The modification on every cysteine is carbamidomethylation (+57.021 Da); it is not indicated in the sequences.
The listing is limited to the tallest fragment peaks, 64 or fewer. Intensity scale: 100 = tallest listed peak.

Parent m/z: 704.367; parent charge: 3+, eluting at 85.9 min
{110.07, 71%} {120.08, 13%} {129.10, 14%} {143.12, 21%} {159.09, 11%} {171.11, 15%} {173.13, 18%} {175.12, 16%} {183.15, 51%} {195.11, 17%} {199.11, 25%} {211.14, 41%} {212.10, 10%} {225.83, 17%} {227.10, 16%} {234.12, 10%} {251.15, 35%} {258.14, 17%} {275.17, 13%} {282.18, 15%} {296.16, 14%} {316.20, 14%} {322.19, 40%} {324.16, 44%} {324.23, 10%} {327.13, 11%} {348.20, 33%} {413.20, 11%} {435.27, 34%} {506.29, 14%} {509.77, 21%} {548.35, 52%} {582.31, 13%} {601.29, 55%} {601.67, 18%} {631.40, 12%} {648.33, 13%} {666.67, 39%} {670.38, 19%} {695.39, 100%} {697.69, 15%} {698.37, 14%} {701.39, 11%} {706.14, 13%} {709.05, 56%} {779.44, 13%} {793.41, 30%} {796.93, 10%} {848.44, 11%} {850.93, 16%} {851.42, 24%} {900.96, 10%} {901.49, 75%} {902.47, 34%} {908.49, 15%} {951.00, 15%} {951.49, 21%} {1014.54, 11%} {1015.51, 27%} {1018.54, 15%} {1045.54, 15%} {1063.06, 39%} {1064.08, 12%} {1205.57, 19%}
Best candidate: LPTVDPIAVCHELYNTIR
Confidence: 0.90
Elemental formula: C94H151N25O28S
Share of listed intensity explained: 26%
Backbone bonds with an ion: 9 of 17
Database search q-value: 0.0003
Protein match: Protein polybromo-1 (PBRM1, Q86U86)
Residues: 41-58
Protein's organism: Homo sapiens
Peak labels: 110.07 [imm H] | 183.15 [a2] | 211.14 [b2] | 666.67 [y17^3] | 793.41 [y13^2] | 851.42 [y14^2 isotope] | 1205.57 [y9] | 175.12 [y1] | 850.93 [y14^2] | 282.18 [int(PIA)] | 1045.54 [y8] | 951.00 [y16^2] | 908.49 [y7] | 698.37 [prec-H2O^3] | 779.44 [y6] | 413.20 [int(PTVD)]

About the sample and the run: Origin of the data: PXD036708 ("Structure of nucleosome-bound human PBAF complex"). The sample was obtained from Homo sapiens. Structural study of the recombinant 13-subunit human PBAF chromatin remodeling complex bound to an in vitro acetylated nucleosome in the ADP-BeF3 state. Cross-linking mass spectrometry of the PBAF-nucleosome complex supported cryo-EM model building; the three runs are repeat injections of one cross-linked sample. Conditions of this sample: strain: Expi293F; material: purified recombinant PBAF complex bound to acetylated nucleosome; treatment: DSS cross-linking with ADP-BeF3. The peptides come from proteins digested with trypsin. Fragment spectra were generated by HCD and measured on Q Exactive.